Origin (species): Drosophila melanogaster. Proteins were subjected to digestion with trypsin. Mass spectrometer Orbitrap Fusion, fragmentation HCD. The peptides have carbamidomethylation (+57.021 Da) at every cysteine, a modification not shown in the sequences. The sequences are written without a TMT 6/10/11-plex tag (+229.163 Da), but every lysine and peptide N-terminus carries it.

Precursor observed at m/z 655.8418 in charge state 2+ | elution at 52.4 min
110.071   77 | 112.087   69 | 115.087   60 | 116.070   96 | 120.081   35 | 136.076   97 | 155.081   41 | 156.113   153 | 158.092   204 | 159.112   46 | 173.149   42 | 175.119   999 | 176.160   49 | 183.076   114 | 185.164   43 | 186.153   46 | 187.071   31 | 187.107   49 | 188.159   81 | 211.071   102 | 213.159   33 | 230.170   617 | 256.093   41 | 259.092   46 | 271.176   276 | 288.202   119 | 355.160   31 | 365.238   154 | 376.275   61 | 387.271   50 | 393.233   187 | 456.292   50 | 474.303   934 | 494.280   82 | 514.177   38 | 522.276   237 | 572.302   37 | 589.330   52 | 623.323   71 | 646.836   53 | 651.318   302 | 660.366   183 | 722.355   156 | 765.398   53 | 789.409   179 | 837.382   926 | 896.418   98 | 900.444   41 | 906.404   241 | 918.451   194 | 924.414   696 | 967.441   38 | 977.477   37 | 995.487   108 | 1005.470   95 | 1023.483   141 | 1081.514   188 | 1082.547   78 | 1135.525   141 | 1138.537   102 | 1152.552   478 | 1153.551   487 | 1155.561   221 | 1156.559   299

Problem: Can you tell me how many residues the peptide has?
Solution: 9 amino acid residues.

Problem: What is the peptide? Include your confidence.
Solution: YEEADSVLR - 99%

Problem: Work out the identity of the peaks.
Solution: y1 175.119, y4 474.303, b5 837.382, b6 924.414, whole tag 230.170, b3 651.318, y2-17 271.176, b6-18 906.404, b2 522.276, y1-17 158.092, y8 918.451, b1 393.233, y6 660.366, y7 789.409, b4 722.355, a1 365.238, b7 1023.483, y2 288.202, a7 995.487, a6 896.418, imm(Y) 136.076, b7-18 1005.470, a2 494.280, a3 623.323, imm(R-17) 112.087, prec-18(2+) 646.836, y5 589.330, y4-18 456.292, y3 387.271, internal SV 187.107, internal SV-28 159.112, internal EE 259.092, internal VL-28 185.164, y8-18 900.444, y5-17 572.302, internal VL 213.159, internal AD 187.071

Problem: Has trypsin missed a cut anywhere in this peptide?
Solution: None.